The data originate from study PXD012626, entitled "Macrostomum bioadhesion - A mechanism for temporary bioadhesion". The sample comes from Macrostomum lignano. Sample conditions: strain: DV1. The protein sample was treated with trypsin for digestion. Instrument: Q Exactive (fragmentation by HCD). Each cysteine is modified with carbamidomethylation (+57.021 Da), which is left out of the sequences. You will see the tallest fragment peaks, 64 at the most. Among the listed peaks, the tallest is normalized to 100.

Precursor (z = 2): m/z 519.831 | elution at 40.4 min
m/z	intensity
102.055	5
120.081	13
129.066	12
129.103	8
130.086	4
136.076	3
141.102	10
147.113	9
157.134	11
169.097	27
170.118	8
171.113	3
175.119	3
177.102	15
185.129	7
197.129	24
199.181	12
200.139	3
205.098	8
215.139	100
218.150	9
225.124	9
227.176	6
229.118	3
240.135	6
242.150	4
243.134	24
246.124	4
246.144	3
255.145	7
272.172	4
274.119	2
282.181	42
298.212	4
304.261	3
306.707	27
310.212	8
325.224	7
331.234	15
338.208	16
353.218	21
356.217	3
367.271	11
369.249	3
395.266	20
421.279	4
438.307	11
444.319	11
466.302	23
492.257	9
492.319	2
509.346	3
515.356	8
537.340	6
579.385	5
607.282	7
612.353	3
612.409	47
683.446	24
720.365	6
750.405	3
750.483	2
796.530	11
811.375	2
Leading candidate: EIIAPALLAK (confidence 0.99)
Molecular formula: C49H87N11O13
Monoisotopic mass: 1037.6485 Da
Intensity explained: 72%
Bonds covered: 8 of 9
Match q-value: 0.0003
Measured neutral mass: 1037.647 Da
Order not fixed by the main ion series: E1-I2
Ion assignments: {"215.139": "a2", "612.409": "y6", "282.181": "internal IAP", "169.097": "internal AP", "306.707": "y6++", "243.134": "b2", "683.446": "y7", "466.302": "internal PALLA", "353.218": "internal IAPA", "395.266": "internal IIAP", "338.208": "b3-H2O", "331.234": "y3", "199.181": "internal II-CO", "796.530": "y8", "157.134": "internal IA-CO", "444.319": "y4", "141.102": "internal AP-CO", "218.150": "y2", "225.124": "b2-H2O", "147.113": "y1", "515.356": "y5", "129.103": "y1-H2O", "185.129": "internal IA", "240.135": "internal APA", "227.176": "internal II", "102.055": "a1", "130.086": "y1-NH3", "298.212": "internal IIA", "200.139": "y2-H2O", "356.217": "b3", "369.249": "internal ALLA"}